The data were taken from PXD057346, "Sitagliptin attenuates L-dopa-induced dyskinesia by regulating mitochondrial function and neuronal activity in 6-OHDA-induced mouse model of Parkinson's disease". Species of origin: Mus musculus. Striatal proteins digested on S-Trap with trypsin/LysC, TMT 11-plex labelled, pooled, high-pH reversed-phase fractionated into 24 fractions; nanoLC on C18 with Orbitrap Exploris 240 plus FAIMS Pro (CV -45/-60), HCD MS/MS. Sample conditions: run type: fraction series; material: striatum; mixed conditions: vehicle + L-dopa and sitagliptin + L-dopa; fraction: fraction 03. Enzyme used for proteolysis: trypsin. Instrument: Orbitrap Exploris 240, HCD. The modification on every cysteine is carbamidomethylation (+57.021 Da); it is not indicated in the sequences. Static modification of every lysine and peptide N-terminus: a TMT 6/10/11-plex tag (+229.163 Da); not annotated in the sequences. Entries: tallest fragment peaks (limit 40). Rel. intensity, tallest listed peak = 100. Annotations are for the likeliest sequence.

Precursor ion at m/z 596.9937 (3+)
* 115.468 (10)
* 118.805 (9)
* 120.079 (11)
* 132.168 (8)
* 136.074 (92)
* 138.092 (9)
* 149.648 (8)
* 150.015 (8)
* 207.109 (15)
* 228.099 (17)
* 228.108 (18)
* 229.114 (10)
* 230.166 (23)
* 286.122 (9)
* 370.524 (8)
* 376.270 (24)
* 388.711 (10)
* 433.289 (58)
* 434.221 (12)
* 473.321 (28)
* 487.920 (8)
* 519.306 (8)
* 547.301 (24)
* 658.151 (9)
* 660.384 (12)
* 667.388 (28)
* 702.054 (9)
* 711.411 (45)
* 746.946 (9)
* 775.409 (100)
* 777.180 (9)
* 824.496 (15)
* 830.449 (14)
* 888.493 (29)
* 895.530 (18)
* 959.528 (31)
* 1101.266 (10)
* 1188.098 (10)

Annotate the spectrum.
376.270 y1 +K, 433.289 y2 +G, 667.388 y4 +AY, 830.449 y5 +Y, 434.221 b2 +GM[Oxidation], 547.301 b3 +L, 660.384 b4 +L, 775.409 b5 +D, 888.493 b6 +L, 959.528 b7 +A, 711.411 b5-64, 824.496 b6-64, 895.530 b7-64, 519.306 a3, 229.114 internal-LD, 136.074 immonium Y, 230.166 cleaved tag

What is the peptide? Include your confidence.
* GM[Oxidation]LLDLAYAYGK [near certain, 99%]

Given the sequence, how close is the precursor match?
From the calculated m/z, 597.0039, an error of -17.0 ppm follows.

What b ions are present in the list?
b2, b3, b4, b5, b6 and b7.

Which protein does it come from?
FAST kinase domain-containing protein 4 (Tbrg4, Q91YM4), residues 291 to 302.